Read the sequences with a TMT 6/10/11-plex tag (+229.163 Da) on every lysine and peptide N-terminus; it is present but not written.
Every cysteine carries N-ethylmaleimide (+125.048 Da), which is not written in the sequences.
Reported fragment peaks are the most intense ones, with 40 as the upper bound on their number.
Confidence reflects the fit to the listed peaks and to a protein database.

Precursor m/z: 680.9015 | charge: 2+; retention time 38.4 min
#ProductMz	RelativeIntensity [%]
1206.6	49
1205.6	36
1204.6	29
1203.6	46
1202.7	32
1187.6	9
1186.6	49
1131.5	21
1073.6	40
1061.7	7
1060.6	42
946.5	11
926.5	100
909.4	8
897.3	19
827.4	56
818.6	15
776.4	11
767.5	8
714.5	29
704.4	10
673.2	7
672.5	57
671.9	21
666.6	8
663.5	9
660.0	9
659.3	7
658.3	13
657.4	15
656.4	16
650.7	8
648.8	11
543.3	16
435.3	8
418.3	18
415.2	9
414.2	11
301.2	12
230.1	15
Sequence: ANQNGLVFLR
Probability correct: 99%
Modified residues: only the fixed ones
Calculated mass: 1359.7826 Da
Precursor mass error: +4.3 ppm
Intensity explained: 51%
Source protein: Stabilin-1 (Stab1, Q8R4Y4)
Residues: 367-376
Identified fragments: 435.3 y(3); 704.4 y(6); 818.6 y(7); 946.5 y(8); 1060.6 y(9); 301.2 b(1); 415.2 b(2); 543.3 b(3); 714.5 b(5); 827.4 b(6); 926.5 b(7); 1073.6 b(8); 1186.6 b(9); 418.3 y(3)-NH3; 909.4 b(7)-NH3; 671.9 parent-H2O 2+; 1061.7 y(9) isotope; 1187.6 b(9) isotope

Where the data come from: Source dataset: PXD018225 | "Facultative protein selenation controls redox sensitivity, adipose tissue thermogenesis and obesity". In terms of species, the sample is from Mus musculus. The protein sample was treated with trypsin for digestion. The mass spectrometer used was LTQ Orbitrap Velos, with CID as the fragmentation method. Fragments were measured at unit resolution, so match them within 0.5 m/z.